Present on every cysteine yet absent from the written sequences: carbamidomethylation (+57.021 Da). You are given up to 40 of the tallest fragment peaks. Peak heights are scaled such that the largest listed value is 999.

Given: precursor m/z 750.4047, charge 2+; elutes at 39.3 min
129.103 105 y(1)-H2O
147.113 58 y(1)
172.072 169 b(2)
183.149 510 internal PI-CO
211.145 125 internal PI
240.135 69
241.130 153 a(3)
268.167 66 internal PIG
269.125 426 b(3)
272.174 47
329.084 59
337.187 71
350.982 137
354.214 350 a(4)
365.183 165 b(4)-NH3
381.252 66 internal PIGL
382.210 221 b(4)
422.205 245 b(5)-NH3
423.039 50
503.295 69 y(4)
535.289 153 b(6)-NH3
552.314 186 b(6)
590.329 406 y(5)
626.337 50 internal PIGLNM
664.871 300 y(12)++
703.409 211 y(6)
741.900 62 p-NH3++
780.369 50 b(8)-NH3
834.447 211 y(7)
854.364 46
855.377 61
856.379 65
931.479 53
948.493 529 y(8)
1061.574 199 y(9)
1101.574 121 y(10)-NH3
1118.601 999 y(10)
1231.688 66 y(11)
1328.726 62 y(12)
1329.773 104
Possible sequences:
#1 GNPIGLNMLSNNKK 99%
PTMs: none; Elemental formula: C63H110N20O20S; Cleavages seen: 10 of 13

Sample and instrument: Organism of origin: Homo sapiens. The proteins underwent trypsin digestion. Ion dissociation was performed by HCD.